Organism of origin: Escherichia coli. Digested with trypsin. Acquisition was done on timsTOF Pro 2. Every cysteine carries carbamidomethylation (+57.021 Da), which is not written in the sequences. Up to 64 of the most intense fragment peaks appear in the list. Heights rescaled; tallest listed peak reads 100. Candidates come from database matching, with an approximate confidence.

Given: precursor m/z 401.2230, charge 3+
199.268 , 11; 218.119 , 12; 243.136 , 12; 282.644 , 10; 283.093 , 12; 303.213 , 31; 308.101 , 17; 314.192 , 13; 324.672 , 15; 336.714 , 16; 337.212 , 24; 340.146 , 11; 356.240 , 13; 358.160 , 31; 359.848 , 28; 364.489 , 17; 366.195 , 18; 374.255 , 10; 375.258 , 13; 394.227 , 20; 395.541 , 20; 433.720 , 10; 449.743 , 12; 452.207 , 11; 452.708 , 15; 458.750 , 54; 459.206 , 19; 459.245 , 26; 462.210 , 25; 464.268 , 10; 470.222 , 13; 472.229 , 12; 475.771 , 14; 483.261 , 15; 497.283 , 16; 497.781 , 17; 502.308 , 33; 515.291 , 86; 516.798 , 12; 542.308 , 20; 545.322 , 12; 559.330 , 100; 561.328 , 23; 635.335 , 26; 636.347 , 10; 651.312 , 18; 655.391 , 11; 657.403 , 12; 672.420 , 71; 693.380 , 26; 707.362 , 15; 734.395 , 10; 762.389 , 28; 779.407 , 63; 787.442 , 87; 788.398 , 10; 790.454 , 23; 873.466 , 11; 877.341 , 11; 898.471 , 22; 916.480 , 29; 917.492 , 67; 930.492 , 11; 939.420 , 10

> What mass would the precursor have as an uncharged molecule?
Computed: 1200.647 Da. Method: (m/z − 1.00728) × 3.

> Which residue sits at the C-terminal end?
Arginine (R).

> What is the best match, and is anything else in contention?
ATLEDLGQAKR (99%)

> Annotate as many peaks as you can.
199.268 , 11 unassigned; 218.119 , 12 unassigned; 243.136 , 12 internal LE; 282.644 , 10 unassigned; 283.093 , 12 unassigned; 303.213 , 31 y2; 308.101 , 17 unassigned; 314.192 , 13 unassigned; 324.672 , 15 unassigned; 336.714 , 16 y6++; 337.212 , 24 unassigned; 340.146 , 11 unassigned; 356.240 , 13 y3-H2O; 358.160 , 31 internal LED; 359.848 , 28 unassigned; 364.489 , 17 unassigned; 366.195 , 18 unassigned; 374.255 , 10 y3; 375.258 , 13 unassigned; 394.227 , 20 y7++; 395.541 , 20 p-NH3+++; 433.720 , 10 unassigned; 449.743 , 12 y8-H2O++; 452.207 , 11 unassigned; 452.708 , 15 unassigned; 458.750 , 54 y8++; 459.206 , 19 unassigned; 459.245 , 26 unassigned; 462.210 , 25 unassigned; 464.268 , 10 unassigned; 470.222 , 13 unassigned; 472.229 , 12 unassigned; 475.771 , 14 unassigned; 483.261 , 15 unassigned; 497.283 , 16 unassigned; 497.781 , 17 unassigned; 502.308 , 33 y4; 515.291 , 86 y9++; 516.798 , 12 unassigned; 542.308 , 20 y5-NH3; 545.322 , 12 unassigned; 559.330 , 100 y5; 561.328 , 23 unassigned; 635.335 , 26 unassigned; 636.347 , 10 unassigned; 651.312 , 18 unassigned; 655.391 , 11 y6-NH3; 657.403 , 12 unassigned; 672.420 , 71 y6; 693.380 , 26 unassigned; 707.362 , 15 unassigned; 734.395 , 10 unassigned; 762.389 , 28 unassigned; 779.407 , 63 unassigned; 787.442 , 87 y7; 788.398 , 10 unassigned; 790.454 , 23 unassigned; 873.466 , 11 unassigned; 877.341 , 11 unassigned; 898.471 , 22 y8-H2O; 916.480 , 29 y8; 917.492 , 67 unassigned; 930.492 , 11 unassigned; 939.420 , 10 unassigned

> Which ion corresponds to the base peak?
m/z 559.330 is labelled y5, which refers to the last 5 residues (GQAKR), charge 1+.

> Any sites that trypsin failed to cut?
Yes, 1: after K10.

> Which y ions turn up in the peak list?
y2, y3, y4, y5, y6, y7, y8 and y9.